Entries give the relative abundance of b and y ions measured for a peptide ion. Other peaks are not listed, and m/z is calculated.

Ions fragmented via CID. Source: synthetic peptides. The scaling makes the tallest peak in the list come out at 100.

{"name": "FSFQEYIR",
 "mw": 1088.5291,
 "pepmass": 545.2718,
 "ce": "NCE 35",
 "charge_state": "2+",
 "peaks": {"175.119": [12, "y1"], "235.108": [22, "b2"], "288.203": [14, "y2"], "354.687": [2, "y5^2"], "382.176": [3, "b3"], "428.222": [74, "y6^2"], "451.266": [35, "y3"], "471.738": [5, "y7^2"], "510.235": [16, "b4"], "580.309": [63, "y4"], "639.277": [13, "b5"], "708.367": [65, "y5"], "802.341": [8, "b6"], "855.436": [100, "y6"], "915.425": [17, "b7"], "942.468": [26, "y7"]}}

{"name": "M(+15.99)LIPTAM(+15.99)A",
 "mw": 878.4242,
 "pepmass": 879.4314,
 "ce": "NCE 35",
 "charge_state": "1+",
 "peaks": {"308.127": [2, "y3"], "374.211": [4, "b3"], "506.228": [100, "y5"], "572.311": [2, "b5"], "619.312": [7, "y6"], "643.348": [12, "b6"], "790.384": [10, "b7"]}}

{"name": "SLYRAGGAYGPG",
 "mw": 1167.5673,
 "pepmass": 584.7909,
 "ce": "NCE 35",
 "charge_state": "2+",
 "peaks": {"173.092": [22, "y2"], "201.123": [3, "b2"], "230.114": [31, "y3"], "364.187": [2, "b3"], "393.177": [34, "y4"], "464.214": [9, "y5"], "470.238": [7, "b9^2"], "484.733": [39, "y10^2"], "498.749": [15, "b10^2"], "520.288": [39, "b4"], "521.235": [19, "y6"], "541.275": [6, "y11^2"], "547.275": [7, "b11^2"], "578.257": [4, "y7"], "591.325": [8, "b5"], "648.346": [16, "b6"], "649.294": [20, "y8"], "705.368": [12, "b7"], "776.405": [67, "b8"], "805.395": [11, "y9"], "939.468": [94, "b9"], "968.458": [23, "y10"], "996.490": [100, "b10"]}}

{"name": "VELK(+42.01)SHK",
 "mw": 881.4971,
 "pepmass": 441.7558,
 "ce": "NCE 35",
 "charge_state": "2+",
 "peaks": {"147.113": [5, "y1"], "229.118": [43, "b2"], "256.658": [1, "b4^2"], "284.172": [6, "y2"], "327.700": [32, "y5^2"], "342.202": [5, "b3"], "368.703": [2, "b6^2"], "371.204": [17, "y3"], "392.222": [22, "y6^2"], "512.308": [4, "b4"], "541.309": [27, "y4"], "599.340": [2, "b5"], "654.393": [100, "y5"], "736.399": [12, "b6"], "783.436": [13, "y6"]}}

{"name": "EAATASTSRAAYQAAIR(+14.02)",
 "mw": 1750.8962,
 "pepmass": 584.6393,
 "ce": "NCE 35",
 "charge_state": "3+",
 "peaks": {"189.135": [4, "y1"], "201.087": [1, "b2"], "272.124": [2, "b3"], "286.679": [5, "y5^2"], "302.219": [8, "y2"], "368.211": [14, "y6^2"], "373.256": [30, "y3"], "403.730": [2, "y7^2"], "438.215": [1, "b9^2"], "439.248": [1, "y8^2"], "444.293": [36, "y4"], "473.733": [3, "b10^2"], "509.252": [8, "b11^2"], "517.299": [4, "y9^2"], "531.241": [1, "b6"], "560.815": [10, "y10^2"], "572.352": [100, "y5"], "590.783": [1, "b12^2"], "611.339": [11, "y11^2"], "654.855": [65, "y12^2"], "690.331": [43, "b14^2"], "719.321": [1, "b8"], "725.850": [3, "b15^2"], "735.415": [32, "y6"], "740.897": [17, "y14^2"], "776.416": [16, "y15^2"], "782.392": [3, "b16^2"], "806.452": [3, "y7"], "877.489": [3, "y8"], "1017.496": [2, "b11"]}}

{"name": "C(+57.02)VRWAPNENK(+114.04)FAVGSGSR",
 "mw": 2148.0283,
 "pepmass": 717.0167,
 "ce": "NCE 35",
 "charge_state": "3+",
 "peaks": {"232.117": [1, "y5^2"], "260.106": [4, "b2"], "262.151": [3, "y2"], "281.651": [2, "y6^2"], "301.647": [2, "b4^2"], "319.172": [4, "y3"], "337.166": [2, "b5^2"], "385.692": [4, "b6^2"], "390.704": [3, "y8^2"], "406.204": [8, "y4"], "416.207": [9, "b3"], "442.713": [4, "b7^2"], "463.226": [62, "y5"], "507.235": [5, "b8^2"], "511.773": [13, "y9^2"], "562.294": [37, "y6"], "564.256": [5, "b9^2"], "568.794": [10, "y10^2"], "602.287": [25, "b4"], "633.331": [59, "y7"], "673.324": [100, "b5"], "685.325": [36, "b10^2"], "690.337": [10, "y12^2"], "738.863": [28, "y13^2"], "758.859": [11, "b11^2"], "770.377": [5, "b6"], "774.382": [7, "y14^2"], "780.400": [68, "y8"], "794.378": [13, "b12^2"], "843.912": [21, "b13^2"], "867.421": [4, "y15^2"], "872.423": [6, "b14^2"], "884.420": [12, "b7"], "915.939": [11, "b15^2"], "944.450": [5, "b16^2"], "945.472": [10, "y16^2"], "987.966": [4, "b17^2"], "1013.462": [15, "b8"], "1022.538": [6, "y9"], "1127.505": [11, "b9"], "1136.581": [6, "y10"]}}